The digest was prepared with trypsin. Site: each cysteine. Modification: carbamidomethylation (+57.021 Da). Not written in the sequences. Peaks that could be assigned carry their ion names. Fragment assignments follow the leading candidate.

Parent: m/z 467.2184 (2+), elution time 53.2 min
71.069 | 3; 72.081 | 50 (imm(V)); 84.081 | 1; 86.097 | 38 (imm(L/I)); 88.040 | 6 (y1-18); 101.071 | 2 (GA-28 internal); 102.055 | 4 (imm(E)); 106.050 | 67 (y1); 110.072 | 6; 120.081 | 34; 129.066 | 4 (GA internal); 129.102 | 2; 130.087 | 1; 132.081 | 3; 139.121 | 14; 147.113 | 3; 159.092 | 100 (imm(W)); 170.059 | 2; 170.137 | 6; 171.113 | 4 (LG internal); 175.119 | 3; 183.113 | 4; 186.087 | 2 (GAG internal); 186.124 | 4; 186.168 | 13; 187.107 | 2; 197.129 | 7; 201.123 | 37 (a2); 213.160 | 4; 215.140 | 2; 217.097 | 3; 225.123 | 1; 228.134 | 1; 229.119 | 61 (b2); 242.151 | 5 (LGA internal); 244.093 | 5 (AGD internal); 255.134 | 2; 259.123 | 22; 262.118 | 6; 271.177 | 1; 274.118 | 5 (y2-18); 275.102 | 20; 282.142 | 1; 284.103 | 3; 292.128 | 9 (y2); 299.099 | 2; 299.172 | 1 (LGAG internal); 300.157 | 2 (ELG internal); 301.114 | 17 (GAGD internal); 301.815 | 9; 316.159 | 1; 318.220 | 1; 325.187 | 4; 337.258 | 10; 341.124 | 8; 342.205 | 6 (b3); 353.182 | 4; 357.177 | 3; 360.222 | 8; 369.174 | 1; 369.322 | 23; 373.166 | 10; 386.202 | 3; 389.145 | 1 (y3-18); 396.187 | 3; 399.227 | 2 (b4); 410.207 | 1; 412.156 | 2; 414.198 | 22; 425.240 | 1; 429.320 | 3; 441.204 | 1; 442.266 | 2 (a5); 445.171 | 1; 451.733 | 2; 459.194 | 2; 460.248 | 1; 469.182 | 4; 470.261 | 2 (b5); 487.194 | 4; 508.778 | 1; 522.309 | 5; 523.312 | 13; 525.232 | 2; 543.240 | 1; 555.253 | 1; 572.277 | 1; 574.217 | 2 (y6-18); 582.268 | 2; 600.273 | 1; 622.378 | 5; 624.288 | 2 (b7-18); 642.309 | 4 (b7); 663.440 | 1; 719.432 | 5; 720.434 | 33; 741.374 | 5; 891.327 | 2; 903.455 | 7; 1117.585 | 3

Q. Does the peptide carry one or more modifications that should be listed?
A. Negative.

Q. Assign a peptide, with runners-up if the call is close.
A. VELGAGDWS
Est. probability: 98%

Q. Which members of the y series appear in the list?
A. y1 and y2.

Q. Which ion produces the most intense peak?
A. The peak at m/z 159.092 comes from imm(W), that is, the immonium ion of tryptophan.

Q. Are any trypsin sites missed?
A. Missed sites: 0.

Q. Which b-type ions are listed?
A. b2, b3, b4, b5 and b7.